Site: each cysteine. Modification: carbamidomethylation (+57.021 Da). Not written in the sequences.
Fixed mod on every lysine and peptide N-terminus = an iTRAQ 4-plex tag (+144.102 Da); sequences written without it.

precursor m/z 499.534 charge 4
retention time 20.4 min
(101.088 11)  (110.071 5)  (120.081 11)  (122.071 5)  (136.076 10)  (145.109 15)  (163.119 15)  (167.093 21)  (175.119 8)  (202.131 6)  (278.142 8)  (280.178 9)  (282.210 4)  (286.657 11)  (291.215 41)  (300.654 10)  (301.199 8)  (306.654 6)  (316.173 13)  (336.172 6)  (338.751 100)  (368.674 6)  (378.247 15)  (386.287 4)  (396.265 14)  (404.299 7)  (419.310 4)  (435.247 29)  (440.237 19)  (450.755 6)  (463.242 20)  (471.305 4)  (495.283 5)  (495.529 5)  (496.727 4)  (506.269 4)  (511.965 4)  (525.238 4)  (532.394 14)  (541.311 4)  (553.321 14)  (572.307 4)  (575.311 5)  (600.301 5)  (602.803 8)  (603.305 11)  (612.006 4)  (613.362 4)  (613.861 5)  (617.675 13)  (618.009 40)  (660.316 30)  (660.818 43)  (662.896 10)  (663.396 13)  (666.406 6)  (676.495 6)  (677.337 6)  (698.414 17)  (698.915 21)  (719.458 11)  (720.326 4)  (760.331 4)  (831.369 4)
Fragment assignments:
| m/z | ion |
|---|---|
| 291.215 | y1 |
| 282.210 | y2^2 |
| 676.495 | y3 |
| 338.751 | y3^2 |
| 396.265 | y4^2 |
| 613.362 | y7^2 |
| 662.896 | y8^2 |
| 698.414 | y9^2 |
| 202.131 | b1 |
| 316.173 | b2 |
| 463.242 | b3 |
| 600.301 | b4 |
| 300.654 | b4^2 |
| 336.172 | b5^2 |
| 602.803 | b9^2 |
| 660.316 | b10^2 |
| 435.247 | a3 |
| 572.307 | a4 |
| 386.287 | LK internal |
| 110.071 | immonium H |
| 120.081 | immonium F |
| 136.076 | immonium Y |
| 145.109 | whole tag |
| 603.305 | b9^2 M+1 |
| 613.861 | y7^2 M+1 |
| 660.818 | b10^2 M+1 |
| 663.396 | y8^2 M+1 |
| 698.915 | y9^2 M+1 |
Hits:
1. GNFHAVYRDDLKK (99%)
Calculated monoisotopic mass: 1994.1063 Da | Share of listed intensity explained: 60% | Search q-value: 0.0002 | Protein's organism: Homo sapiens | Precursor neutral mass: 1994.107 Da | Residues whose order the peaks leave open: Y7-D9

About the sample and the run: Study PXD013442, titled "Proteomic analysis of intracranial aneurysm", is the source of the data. Source organism: Homo sapiens. The proteins were cleaved with trypsin. Setup: LTQ Orbitrap, HCD.